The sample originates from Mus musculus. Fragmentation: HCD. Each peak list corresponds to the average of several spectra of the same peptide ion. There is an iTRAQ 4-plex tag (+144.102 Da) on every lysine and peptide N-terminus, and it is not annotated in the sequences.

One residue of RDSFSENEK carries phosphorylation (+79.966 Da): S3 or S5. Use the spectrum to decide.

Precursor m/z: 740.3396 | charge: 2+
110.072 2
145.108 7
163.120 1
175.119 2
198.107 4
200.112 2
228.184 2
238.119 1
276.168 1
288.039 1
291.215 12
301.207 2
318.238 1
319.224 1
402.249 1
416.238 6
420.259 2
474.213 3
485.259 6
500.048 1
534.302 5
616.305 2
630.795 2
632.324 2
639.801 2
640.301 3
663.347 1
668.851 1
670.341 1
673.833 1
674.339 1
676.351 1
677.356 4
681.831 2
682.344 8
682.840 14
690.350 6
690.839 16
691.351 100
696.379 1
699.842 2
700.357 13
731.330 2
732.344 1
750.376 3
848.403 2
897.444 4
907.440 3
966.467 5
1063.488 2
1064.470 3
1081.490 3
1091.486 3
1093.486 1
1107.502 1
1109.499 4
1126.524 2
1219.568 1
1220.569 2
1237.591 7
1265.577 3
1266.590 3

The modification is on S3: RDS[Phospho]FSENEK. The ions y5 at 750.376 and y6 at 897.444 fit S3 and not S5.

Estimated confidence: 0.98
Fragment assignments:
691.351: parent-H3PO4(2+)
291.215: y1
145.108: cleaved tag
416.238: b2
485.259: b3-H3PO4
966.467: y7-H3PO4
534.302: y3
897.444: y6
1081.490: y8-H3PO4
1091.486: b8-H3PO4
750.376: y5
420.259: y2
731.330: parent-H2O(2+)
848.403: b6-H3PO4
632.324: b4-H3PO4
301.207: b1
402.249: y2-H2O
663.347: y4